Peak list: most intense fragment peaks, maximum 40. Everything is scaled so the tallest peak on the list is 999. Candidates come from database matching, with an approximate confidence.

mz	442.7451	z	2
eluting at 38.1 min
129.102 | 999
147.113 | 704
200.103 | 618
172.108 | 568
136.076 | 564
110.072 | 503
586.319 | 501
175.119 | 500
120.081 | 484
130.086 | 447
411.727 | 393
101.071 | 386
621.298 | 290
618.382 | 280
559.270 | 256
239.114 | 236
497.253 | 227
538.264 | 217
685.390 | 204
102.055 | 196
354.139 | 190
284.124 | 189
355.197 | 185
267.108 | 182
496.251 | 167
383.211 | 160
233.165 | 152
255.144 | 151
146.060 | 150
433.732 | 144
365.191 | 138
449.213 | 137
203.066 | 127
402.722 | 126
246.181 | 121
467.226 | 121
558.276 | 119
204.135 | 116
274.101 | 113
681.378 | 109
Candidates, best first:
- (+27.99)-THSLATVK, 65%
- T(+27.99)HSLATVK, 20%
- something else, 15%
Positional isomers that this scan does not fully resolve.
From protein: Hexokinase HKDC1 (Hkdc1, Q91W97) | Position in protein: 503-510 | Protein's organism: Mus musculus | Observed mass: 883.476 Da
Assigned peaks (best match):
ion	m/z
y1-H2O	129.102
y1	147.113
Imm-H	110.072
y1-NH3	130.086
b6-H2O	621.298
y6	618.382
a2	239.114
b5	538.264
a1	102.055
b3	354.139
b2	267.108
b4-H2O	449.213
y2	246.181
b4	467.226

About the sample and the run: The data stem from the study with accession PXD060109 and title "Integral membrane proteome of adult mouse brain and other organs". Species: Mus musculus. Sample conditions: genotype: wild type; material: intestine; extract: integral membrane fraction (carbonate-extracted); time: adult. The proteins underwent trypsin digestion.